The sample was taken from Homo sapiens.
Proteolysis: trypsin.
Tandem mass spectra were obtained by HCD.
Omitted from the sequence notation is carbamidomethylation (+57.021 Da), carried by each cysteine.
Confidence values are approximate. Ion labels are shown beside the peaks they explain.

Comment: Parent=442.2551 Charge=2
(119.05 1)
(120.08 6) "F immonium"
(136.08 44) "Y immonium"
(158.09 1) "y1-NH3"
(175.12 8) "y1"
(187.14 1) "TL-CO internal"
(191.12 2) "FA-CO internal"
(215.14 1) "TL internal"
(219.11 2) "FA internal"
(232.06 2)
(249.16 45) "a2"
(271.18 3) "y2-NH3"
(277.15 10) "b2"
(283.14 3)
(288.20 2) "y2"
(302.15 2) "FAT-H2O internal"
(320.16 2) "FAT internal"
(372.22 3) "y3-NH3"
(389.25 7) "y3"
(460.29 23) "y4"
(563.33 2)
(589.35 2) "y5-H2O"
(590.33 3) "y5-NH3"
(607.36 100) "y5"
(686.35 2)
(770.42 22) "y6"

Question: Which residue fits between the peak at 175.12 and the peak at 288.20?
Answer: The match is leucine or isoleucine (L/I): gap 113.08, residue mass 113.08.

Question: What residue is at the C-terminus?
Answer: It is arginine (R).

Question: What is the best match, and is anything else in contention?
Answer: LYFATLR 99%

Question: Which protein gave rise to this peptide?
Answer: Dual specificity protein phosphatase CDC14A (CDC14A, Q9UNH5), residues 19 to 25.

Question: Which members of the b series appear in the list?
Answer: b2.